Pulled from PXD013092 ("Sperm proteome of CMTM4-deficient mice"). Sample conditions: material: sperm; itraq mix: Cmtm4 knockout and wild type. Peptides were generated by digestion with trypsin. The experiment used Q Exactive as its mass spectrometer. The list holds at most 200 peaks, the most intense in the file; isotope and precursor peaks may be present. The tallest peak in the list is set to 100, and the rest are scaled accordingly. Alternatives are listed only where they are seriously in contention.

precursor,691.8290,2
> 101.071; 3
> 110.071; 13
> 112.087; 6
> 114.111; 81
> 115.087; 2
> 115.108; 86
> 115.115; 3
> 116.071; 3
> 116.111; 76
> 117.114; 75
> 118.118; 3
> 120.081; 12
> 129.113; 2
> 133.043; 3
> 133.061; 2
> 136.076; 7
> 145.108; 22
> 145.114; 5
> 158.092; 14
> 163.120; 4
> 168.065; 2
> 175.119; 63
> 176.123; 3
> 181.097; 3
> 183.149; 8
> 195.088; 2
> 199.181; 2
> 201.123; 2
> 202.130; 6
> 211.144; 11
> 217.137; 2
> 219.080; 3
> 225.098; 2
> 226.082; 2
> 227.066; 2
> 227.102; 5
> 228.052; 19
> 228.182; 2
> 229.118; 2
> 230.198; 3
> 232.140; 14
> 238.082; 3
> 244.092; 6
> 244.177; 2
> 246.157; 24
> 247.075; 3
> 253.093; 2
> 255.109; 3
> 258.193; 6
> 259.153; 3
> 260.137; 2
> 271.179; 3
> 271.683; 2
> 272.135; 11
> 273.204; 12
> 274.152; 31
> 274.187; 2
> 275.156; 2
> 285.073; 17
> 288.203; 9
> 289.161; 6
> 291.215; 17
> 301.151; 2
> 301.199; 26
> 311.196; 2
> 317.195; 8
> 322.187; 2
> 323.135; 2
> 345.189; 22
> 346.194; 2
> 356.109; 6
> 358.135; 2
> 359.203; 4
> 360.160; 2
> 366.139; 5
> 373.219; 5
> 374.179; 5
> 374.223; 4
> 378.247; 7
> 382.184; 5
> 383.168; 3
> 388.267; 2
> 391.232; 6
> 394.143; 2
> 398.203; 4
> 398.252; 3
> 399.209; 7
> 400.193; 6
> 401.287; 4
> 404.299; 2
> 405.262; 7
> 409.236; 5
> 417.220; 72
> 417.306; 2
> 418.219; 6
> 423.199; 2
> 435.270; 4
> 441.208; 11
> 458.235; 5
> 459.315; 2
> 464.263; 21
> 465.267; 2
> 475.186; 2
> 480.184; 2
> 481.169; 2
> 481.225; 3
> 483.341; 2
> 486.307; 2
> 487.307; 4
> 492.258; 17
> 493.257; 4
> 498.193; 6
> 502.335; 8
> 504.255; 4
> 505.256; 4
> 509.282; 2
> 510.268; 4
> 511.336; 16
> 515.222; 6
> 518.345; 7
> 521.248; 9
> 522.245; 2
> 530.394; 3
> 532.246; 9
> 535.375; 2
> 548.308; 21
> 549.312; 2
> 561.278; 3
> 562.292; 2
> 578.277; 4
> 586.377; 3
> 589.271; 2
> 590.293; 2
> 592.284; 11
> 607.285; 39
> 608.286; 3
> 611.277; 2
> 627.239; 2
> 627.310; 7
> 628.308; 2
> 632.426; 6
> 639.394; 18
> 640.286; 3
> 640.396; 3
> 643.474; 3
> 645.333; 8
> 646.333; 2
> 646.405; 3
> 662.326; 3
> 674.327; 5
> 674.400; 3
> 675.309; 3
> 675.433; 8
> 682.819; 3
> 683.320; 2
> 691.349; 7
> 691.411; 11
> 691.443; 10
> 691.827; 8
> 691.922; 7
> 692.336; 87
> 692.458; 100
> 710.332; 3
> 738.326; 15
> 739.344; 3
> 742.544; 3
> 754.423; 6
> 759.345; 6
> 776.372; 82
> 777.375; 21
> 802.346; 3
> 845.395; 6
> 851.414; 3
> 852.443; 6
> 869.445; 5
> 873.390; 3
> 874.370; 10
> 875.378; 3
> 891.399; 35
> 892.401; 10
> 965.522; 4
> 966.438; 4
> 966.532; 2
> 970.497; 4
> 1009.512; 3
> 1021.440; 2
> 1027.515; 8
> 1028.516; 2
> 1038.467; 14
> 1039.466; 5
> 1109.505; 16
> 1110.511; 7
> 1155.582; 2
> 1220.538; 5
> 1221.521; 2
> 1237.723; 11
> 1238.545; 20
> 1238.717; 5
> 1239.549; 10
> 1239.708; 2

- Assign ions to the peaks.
  175.119: y(1)
289.161: y(2)
417.220: y(3)
532.246: y(4)
645.333: y(5)
776.372: y(6)
891.399: y(7)
1038.467: y(8)
1109.505: y(9)
274.152: b(1)
345.189: b(2)
492.258: b(3)
607.285: b(4)
738.326: b(5)
851.414: b(6)
966.438: b(7)
158.092: y(1)-NH3
272.135: y(2)-NH3
399.209: y(3)-H2O
400.193: y(3)-NH3
515.222: y(4)-NH3
759.345: y(6)-NH3
873.390: y(7)-H2O
874.370: y(7)-NH3
1021.440: y(8)-NH3
589.271: b(4)-H2O
246.157: a(1)
317.195: a(2)
464.263: a(3)
710.332: a(5)
682.819: parent-H2O²⁺
691.827: parent²⁺
201.123: internal ID-CO
219.080: internal N(+0.98)M-CO
229.118: internal ID
244.092: internal DQ
247.075: internal N(+0.98)M
358.135: internal DQN
360.160: internal N(+0.98)MI
394.143: internal FN(+0.98)M
475.186: internal N(+0.98)MID
101.071: immonium Q
112.087: immonium R-NH3
120.081: immonium F
129.113: immonium R
145.108: whole tag
114.111: reporter
115.108: reporter
115.115: reporter
116.111: reporter
117.114: reporter
118.118: reporter isotope
176.123: y(1) isotope
275.156: b(1) isotope
346.194: b(2) isotope
465.267: a(3) isotope
493.257: b(3) isotope
608.286: b(4) isotope
646.333: y(5) isotope
683.320: parent-H2O²⁺ isotope
777.375: y(6) isotope
875.378: y(7)-NH3 isotope
892.401: y(7) isotope
1039.466: y(8) isotope
1110.511: y(9) isotope

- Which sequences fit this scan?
  (+144.10)-EAFN(+0.98)MIDQNR [0.99]

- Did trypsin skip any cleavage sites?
  No missed sites.

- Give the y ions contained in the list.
  y1, y2, y3, y4, y5, y6, y7, y8 and y9.

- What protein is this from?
  Myosin regulatory light chain 12B (Myl12b, Q3THE2), residues 36 to 45; number of other genes with the same peptide: 3.

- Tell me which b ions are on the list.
  b1, b2, b3, b4, b5, b6 and b7.